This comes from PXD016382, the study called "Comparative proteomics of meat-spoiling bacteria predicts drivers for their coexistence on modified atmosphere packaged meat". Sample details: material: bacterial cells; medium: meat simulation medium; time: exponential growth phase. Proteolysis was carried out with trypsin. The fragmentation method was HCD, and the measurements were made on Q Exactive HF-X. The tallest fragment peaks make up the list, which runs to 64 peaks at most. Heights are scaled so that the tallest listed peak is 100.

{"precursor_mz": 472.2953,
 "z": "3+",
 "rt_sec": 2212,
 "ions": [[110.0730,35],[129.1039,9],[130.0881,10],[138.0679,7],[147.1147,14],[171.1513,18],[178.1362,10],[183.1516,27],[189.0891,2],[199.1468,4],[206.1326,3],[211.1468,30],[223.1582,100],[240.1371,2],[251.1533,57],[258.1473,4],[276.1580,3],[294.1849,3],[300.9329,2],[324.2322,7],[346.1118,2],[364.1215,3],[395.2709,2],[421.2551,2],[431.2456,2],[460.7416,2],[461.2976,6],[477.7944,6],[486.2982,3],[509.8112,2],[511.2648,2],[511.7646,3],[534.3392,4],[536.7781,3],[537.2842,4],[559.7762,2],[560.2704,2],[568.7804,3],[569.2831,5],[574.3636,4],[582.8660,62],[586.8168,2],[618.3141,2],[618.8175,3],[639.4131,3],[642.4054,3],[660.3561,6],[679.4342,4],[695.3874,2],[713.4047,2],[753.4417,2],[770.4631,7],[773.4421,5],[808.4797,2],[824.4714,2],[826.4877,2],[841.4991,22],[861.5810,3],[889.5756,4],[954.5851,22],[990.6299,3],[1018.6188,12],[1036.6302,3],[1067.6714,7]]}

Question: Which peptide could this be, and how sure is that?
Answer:
* HIPLIAQRPIEK (confident)

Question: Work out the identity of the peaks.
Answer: 147.1147 y1 +K, 276.1580 y2 +E, 486.2982 y4 +PI, 642.4054 y5 +R, 770.4631 y6 +Q, 841.4991 y7 +A, 421.2551 y7²⁺, 954.5851 y8 +I, 477.7944 y8²⁺, 1067.6714 y9 +L, 534.3392 y9²⁺, 582.8660 y10²⁺ +P, 639.4131 y11²⁺ +I, 251.1533 b2 +HI, 461.2976 b4 +PL, 129.1039 y1-H2O, 130.0881 y1-NH3, 258.1473 y2-H2O, 753.4417 y6-NH3, 824.4714 y7-NH3, 223.1582 a2, 183.1516 IP-CO internal, 211.1468 IP internal, 324.2322 IPL internal, 395.2709 PLIA internal, 679.4342 PLIAQR internal, 110.0730 immonium H

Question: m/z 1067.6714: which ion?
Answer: m/z 1067.6714: y9, the last 9 residues (LIAQRPIEK), charge 1+.

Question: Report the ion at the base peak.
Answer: mz=223.1582; ion=a2; description=the first 2 residues (HI), charge 1+, minus CO

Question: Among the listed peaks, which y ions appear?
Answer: y1, y2, y4, y5, y6, y7, y8, y9, y10 and y11.